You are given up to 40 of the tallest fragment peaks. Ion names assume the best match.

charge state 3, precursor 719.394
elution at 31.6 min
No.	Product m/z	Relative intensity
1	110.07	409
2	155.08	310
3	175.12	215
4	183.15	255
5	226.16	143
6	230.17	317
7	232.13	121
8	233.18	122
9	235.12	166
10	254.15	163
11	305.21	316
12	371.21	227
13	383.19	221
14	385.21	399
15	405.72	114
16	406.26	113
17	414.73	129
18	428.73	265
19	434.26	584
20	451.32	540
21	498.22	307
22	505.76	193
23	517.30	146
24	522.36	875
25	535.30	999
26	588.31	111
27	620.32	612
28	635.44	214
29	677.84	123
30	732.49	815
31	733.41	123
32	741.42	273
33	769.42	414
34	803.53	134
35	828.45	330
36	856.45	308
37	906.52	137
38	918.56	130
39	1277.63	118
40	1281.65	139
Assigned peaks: y1 = 451.32 | y2 = 522.36 | y3 = 635.44 | y4 = 732.49 | y5 = 803.53 | y6 = 918.56 | b1 = 434.26 | b2 = 535.30 | b4 = 769.42 | b4++ = 385.21 | b5 = 856.45 | b5++ = 428.73 | b7++ = 505.76 | b2-H2O = 517.30 | a1 = 406.26 | a4 = 741.42 | a5 = 828.45 | int(PG) = 155.08 | int(PH) = 235.12 | int(PGV) = 254.15 | int(PGVE) = 383.19 | int(PGVED) = 498.22 | H immonium = 110.07 | intact tag = 305.21
Possible peptides:
  (+304.21)-ETPHSPGVEDAPIAK(+304.21) [near certain, 99%]
Formula: C83[13C]14H156N20[15N]4O30
Organism: Homo sapiens

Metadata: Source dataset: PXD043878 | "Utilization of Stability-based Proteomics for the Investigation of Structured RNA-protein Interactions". organism=Homo sapiens. Sample details: strain: LNCaP; material: nuclear lysate. Proteins were proteolysed with trypsin. Measured on Orbitrap Exploris 480 (HCD).